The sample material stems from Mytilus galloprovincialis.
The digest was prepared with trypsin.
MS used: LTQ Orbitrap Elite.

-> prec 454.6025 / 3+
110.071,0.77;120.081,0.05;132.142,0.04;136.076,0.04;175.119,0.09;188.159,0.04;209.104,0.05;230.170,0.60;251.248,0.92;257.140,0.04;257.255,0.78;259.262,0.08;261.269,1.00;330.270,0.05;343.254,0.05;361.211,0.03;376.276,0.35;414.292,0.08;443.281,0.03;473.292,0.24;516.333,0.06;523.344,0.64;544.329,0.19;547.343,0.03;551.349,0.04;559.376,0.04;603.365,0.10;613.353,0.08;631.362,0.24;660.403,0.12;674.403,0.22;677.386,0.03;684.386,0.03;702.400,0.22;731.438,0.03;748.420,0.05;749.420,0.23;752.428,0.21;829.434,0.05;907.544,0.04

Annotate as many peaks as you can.
376.28 (y1) | 523.34 (y2) | 660.40 (y3) | 731.44 (y4) | 473.29 (b2) | 544.33 (b3) | 631.36 (b4) | 702.40 (b5) | 613.35 (b4-18) | 684.39 (b5-18) | 516.33 (a3) | 603.37 (a4) | 674.40 (a5) | 110.07 (Imm-H) | 120.08 (Imm-F) | 230.17 (cleaved tag)

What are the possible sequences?
DK[+229.1629]ASAHFK[+229.1629]
Est. probability: 99%